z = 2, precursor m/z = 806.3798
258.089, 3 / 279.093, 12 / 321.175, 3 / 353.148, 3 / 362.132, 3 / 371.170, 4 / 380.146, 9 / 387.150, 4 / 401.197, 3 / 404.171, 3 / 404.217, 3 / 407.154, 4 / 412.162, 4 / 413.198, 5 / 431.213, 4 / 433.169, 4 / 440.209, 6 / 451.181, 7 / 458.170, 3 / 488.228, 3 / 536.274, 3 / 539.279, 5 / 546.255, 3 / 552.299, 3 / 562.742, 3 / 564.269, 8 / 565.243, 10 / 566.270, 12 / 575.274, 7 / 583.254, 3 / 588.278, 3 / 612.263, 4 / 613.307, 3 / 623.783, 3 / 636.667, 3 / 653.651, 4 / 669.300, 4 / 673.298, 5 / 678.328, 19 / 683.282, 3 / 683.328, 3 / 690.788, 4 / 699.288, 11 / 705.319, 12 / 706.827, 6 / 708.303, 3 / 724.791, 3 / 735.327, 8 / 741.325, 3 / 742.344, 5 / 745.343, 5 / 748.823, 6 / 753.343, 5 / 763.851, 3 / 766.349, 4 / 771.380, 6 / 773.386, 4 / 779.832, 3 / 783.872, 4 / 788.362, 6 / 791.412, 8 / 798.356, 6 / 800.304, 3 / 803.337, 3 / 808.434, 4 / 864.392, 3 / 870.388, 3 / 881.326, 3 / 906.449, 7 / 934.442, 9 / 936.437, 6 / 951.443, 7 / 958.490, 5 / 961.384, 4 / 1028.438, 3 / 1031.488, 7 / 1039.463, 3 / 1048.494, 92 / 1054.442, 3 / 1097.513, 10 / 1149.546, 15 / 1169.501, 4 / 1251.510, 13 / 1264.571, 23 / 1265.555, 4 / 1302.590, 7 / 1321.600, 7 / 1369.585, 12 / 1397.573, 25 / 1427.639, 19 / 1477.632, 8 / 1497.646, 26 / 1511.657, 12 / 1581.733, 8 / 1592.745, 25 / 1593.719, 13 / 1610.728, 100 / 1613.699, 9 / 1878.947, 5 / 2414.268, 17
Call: AIYDTPC(+57.02)ILEDSSK
Conf.: secure, 99%
Mods: carbamidomethylation on C7
Chemical formula: C69H110N16O26S
Theoretical neutral mass: 1610.7498 Da
Matched intensity: 32%
Cleavages seen: 9 of 13
Observed mass: 1610.745 Da
Peak labels: 1048.49 = y9, 1264.57 = y11, 678.33 = y6, 1427.64 = y12, 1149.55 = y10, 566.27 = y10-H2O^2+, 705.32 = y12-H2O^2+, 565.24 = y5, 380.15 = int(YDT), 934.44 = b8, 564.27 = b5, 791.41 = y7, 951.44 = y8, 575.27 = y10^2+, 546.26 = b5-H2O, 362.13 = int(YDT-H2O), 623.78 = y11-H2O^2+, 321.18 = y3, 536.27 = a5, 803.34 = b7-H2O

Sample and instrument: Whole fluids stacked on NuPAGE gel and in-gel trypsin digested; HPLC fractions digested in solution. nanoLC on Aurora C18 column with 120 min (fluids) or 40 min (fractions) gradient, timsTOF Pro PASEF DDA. The peptides result from digestion with trypsin. Measurements were performed with timsTOF Pro as the instrument.